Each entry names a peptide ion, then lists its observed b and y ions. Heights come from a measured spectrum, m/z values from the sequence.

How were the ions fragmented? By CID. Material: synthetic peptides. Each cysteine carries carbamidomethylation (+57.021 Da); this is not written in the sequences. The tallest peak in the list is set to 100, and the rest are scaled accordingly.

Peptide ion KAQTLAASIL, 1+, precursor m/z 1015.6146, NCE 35
328.1979 1 b3
403.2551 1 y4
429.2456 1 b4
474.2922 1 y5
542.3297 8 b5
587.3763 1 y6
613.3668 11 b6
684.4039 26 b7
688.4240 1 y7
771.4359 28 b8
816.4825 1 y8
884.5200 100 b9
887.5197 1 y9

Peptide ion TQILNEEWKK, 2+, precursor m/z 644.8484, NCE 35
230.1135 52 b2
275.2078 5 y2
343.1976 32 b3
360.1898 1 y5 2+
417.2112 4 y6 2+
456.2816 15 b4
461.2871 20 y3
473.7533 2 y7 2+
530.2953 21 y8 2+
570.3246 7 b5
590.3297 13 y4
594.3246 7 y9 2+
699.3672 5 b6
719.3723 13 y5
828.4098 6 b7
833.4152 59 y6
946.4993 84 y7
1014.4891 8 b8
1059.5834 100 y8
1142.5841 5 b9
1187.6418 1 y9

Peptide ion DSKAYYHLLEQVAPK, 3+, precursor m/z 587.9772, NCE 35
203.0663 2 b2
244.1656 21 y2
283.1345 1 b5 2+
315.2027 9 y3
331.1612 2 b3
392.7318 1 y7 2+
402.1983 6 b4
414.2711 6 y4
433.1956 67 b7 2+
449.2738 4 y8 2+
489.7376 27 b8 2+
517.8033 12 y9 2+
542.3297 10 y5
546.2797 12 b9 2+
565.2617 5 b5
599.3350 8 y10 2+
610.8010 4 b10 2+
671.3723 41 y6
674.8303 9 b11 2+
680.8666 21 y11 2+
716.3852 100 y12 2+
724.3644 19 b12 2+
728.3250 17 b6
759.8830 31 b13 2+
780.4327 21 y13 2+
784.4564 73 y7
808.4094 3 b14 2+
823.9487 2 y14 2+
865.3839 15 b7
897.5404 35 y8
978.4680 2 b8
1034.5994 2 y9
1091.5520 1 b9
1197.6626 1 y10
1220.5946 1 b10
1348.6532 1 b11
1360.7260 1 y11
1518.7587 1 b13

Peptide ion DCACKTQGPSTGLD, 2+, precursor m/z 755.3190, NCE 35
247.1288 2 y2
276.0649 5 b2
304.1503 3 y3
347.1020 9 b3
405.1980 9 y4
461.1813 1 b8 2+
492.2300 2 y5
502.2564 1 y10 2+
507.1326 20 b4
509.7077 1 b9 2+
553.2237 2 b10 2+
582.2717 4 y11 2+
589.2828 46 y6
603.7476 9 b11 2+
617.7902 19 y12 2+
632.2582 17 b12 2+
635.2276 20 b5
646.3043 100 y7
688.8003 74 b13 2+
697.8056 27 y13 2+
736.2753 30 b6
774.3629 19 y8
864.3339 87 b7
875.4105 26 y9
921.3553 42 b8
1003.5055 24 y10
1018.4081 5 b9
1105.4401 17 b10
1163.5361 25 y11
1206.4878 19 b11
1234.5732 16 y12
1263.5093 5 b12
1376.5933 1 b13

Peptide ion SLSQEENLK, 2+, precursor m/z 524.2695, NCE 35
147.1128 1 y1
201.1234 25 b2
252.1448 1 y4 2+
260.1969 3 y2
288.1554 6 b3
316.6661 1 y5 2+
374.2398 6 y3
380.6954 2 y6 2+
416.2140 3 b4
424.2114 55 y7 2+
480.7535 3 y8 2+
503.2824 12 y4
545.2566 5 b5
632.3250 22 y5
674.2991 3 b6
760.3835 15 y6
788.3421 2 b7
847.4156 100 y7
901.4261 5 b8
960.4996 1 y8

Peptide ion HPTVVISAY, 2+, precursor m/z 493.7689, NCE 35
182.0812 81 y1
218.1212 1 b4 2+
235.1190 23 b2
253.1183 9 y2
324.1974 1 b6 2+
336.1666 1 b3
340.1503 11 y3
367.7134 4 b7 2+
403.2320 22 b8 2+
435.2350 2 b4
453.2344 6 y4
534.3035 7 b5
552.3028 9 y5
647.3875 16 b6
651.3712 1 y6
734.4196 12 b7
752.4189 9 y7
805.4567 100 b8
849.4716 1 y8